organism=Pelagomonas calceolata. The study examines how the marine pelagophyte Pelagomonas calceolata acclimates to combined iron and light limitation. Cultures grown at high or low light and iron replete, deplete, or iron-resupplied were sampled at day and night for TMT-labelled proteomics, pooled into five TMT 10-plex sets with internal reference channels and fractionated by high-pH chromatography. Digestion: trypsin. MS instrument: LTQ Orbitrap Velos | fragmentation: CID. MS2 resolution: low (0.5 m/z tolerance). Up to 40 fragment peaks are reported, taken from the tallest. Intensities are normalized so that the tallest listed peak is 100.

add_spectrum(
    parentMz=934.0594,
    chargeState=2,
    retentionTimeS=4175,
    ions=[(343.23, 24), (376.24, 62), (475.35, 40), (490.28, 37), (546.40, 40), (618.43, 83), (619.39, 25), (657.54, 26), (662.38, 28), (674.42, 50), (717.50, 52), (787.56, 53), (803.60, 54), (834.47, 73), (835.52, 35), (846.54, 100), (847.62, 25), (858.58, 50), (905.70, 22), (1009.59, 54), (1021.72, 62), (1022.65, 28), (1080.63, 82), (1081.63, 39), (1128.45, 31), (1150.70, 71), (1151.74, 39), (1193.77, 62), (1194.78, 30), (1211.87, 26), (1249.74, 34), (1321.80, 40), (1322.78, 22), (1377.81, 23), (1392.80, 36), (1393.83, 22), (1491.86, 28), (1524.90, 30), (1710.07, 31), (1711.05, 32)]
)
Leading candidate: [+229.1629]-LFQVEYAIQAVK[+229.1629] (99%)
Elemental formula: C83[13C]8H145N17[15N]2O22
Calculated monoisotopic mass: 1866.1021 Da
Share of listed intensity explained: 80%
Bond coverage: 11 of 11
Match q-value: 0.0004
From protein: Proteasome subunit alpha type (PECAL_3P26970, A0A8J2SIG9)
Location: 21-32
Neutral mass: 1866.104 Da
Assigned peaks:
m/z 343.23: b1
m/z 376.24: y1
m/z 475.35: y2
m/z 490.28: b2
m/z 546.40: y3
m/z 618.43: b3
m/z 619.39: b3 13C
m/z 657.54: y4-NH3
m/z 674.42: y4
m/z 717.50: b4
m/z 787.56: y5
m/z 846.54: b5
m/z 847.62: b5 13C
m/z 858.58: y6
m/z 1009.59: b6
m/z 1021.72: y7
m/z 1022.65: y7 13C
m/z 1080.63: b7
m/z 1081.63: b7 13C
m/z 1150.70: y8
m/z 1151.74: y8 13C
m/z 1193.77: b8
m/z 1194.78: b8 13C
m/z 1249.74: y9
m/z 1321.80: b9
m/z 1322.78: b9 13C
m/z 1377.81: y10
m/z 1392.80: b10
m/z 1393.83: b10 13C
m/z 1491.86: b11
m/z 1524.90: y11